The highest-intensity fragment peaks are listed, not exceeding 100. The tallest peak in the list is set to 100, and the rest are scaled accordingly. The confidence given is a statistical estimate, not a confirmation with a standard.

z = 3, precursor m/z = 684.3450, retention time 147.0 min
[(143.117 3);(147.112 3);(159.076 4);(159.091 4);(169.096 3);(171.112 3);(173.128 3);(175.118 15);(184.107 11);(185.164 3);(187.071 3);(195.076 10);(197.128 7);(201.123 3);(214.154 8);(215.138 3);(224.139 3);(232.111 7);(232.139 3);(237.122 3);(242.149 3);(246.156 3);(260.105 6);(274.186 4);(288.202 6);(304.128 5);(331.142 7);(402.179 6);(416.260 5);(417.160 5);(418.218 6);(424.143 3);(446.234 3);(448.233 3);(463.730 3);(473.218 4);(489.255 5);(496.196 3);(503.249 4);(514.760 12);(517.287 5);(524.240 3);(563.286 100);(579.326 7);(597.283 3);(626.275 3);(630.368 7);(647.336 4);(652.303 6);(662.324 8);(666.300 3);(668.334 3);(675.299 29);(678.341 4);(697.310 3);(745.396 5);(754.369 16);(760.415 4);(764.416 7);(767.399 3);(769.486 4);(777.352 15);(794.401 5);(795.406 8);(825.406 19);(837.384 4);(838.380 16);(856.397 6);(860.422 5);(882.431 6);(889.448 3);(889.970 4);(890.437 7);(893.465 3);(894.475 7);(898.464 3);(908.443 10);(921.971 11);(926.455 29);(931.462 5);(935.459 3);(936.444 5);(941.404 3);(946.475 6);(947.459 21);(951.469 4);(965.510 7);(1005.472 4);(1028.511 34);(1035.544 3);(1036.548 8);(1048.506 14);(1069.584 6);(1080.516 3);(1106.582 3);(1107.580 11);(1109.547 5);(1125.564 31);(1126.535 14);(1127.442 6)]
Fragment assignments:
mz,ion
159.091,immonium W
169.096,b3-H2O++
175.118,y1
187.071,internal EG
232.139,y2
418.218,y3
463.730,b10++
503.249,b11-H2O++
514.760,y9++
517.287,y4
563.286,y10++
630.368,y5
666.300,b7-NH3
678.341,precursor-H2O+++
745.396,y6
754.369,b8
825.406,b9
860.422,y7
898.464,a10
908.443,b10-H2O
926.455,b10
931.462,y8
1028.511,y9
1125.564,y10
Putative peptide: KPEGEAAAATPPADDLVWGR
Match confidence: almost certain
Mods: none | Calculated mass: 2050.0120 Da | Precursor mass error: +0.6 ppm | Share of listed intensity explained: 42% | Cleavages seen: 12 of 19 | Neutral mass: 2050.013 Da
Probably co-isolated: GTYTGLDVDIC[Carbamidomethyl]R, charge 2, m/z 685.32; its peaks: b2 159.076, y3 448.233, y5 662.324, y6 777.352, y7 890.437, y8 947.459, y9 1048.506

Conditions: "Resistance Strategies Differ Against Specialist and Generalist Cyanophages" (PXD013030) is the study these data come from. Conditions of this sample: organism: Synechococcus; treatment: cyanophage infection. The proteins underwent trypsin digestion. Spectra were recorded on Q Exactive using HCD fragmentation.